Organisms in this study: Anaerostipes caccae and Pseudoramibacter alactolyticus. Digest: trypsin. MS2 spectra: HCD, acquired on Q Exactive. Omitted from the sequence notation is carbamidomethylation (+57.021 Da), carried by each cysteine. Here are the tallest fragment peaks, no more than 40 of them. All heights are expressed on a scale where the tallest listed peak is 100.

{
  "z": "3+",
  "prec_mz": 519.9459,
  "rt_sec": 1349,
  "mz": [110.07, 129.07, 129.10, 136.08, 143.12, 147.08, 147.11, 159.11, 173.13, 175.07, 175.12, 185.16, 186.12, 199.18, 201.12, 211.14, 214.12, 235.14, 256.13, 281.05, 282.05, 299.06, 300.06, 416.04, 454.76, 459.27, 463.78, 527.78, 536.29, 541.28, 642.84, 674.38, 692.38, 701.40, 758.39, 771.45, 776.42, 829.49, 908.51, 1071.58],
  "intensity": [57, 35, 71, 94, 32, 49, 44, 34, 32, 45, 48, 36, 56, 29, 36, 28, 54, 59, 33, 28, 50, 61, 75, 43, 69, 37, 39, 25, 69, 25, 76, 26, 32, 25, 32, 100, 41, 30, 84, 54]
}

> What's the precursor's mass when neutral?
From (m/z − 1.00728) × 3 we get 1556.816 Da.

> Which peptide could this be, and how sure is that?
  SSVNVYHQNIQIR	very high

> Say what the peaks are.
y6 at 771.45 | imm. Y at 136.08 | y7 at 908.51 | y10^2 at 642.84 | y7^2 at 454.76 | y8^2 at 536.29 | imm. H at 110.07 | internal VN-CO at 186.12 | internal VN at 214.12 | y8 at 1071.58 | a2 at 147.08 | y1 at 175.12 | b2 at 175.07 | b3-H2O at 256.13 | y11^2 at 692.38 | y8-NH3^2 at 527.78

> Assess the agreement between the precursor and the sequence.
Expected m/z 519.9426; deviation +6.4 ppm.

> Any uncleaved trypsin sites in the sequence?
None were missed.